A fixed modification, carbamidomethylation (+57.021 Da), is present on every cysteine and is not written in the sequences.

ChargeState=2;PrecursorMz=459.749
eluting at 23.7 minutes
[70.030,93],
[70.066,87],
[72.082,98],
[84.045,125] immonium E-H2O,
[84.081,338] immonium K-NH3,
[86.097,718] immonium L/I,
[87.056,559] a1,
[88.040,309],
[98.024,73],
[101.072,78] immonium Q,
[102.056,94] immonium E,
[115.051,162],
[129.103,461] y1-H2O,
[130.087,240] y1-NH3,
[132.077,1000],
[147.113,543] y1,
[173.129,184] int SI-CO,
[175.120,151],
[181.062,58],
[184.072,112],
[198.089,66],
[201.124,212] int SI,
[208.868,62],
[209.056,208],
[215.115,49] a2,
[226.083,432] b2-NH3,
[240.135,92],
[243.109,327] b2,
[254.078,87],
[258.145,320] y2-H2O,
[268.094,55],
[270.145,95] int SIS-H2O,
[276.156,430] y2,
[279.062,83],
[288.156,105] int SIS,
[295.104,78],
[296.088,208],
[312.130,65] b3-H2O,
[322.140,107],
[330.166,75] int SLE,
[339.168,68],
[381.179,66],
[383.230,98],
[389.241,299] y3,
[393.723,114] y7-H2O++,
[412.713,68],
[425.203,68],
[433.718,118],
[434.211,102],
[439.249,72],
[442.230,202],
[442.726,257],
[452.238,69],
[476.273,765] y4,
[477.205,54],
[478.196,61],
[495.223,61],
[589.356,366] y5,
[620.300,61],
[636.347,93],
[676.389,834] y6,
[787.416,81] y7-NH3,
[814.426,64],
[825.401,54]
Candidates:
1) NQSISLEK - 0.99
Mods: none
Formula: C38H67N11O15
Monoisotopic mass: 917.4818 Da
Cleavages seen: 6 of 7
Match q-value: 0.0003
Neutral mass: 917.483 Da
Order taken from the database: N1-Q2

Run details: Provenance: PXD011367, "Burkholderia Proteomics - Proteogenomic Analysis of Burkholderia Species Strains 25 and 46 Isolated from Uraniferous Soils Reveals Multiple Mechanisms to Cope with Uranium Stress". This one is from Burkholderia sp. H5.7(2011). Experimental condition: strain: SRS-46; genome: SAMN08567954; material: cells; treatment: uranyl nitrate; dose: 1000 µM uranium; time: 1 day; medium: 4 M medium with 0.04% yeast extract. Peptides were produced with trypsin as the protease. The mass spectrometer was Q Exactive.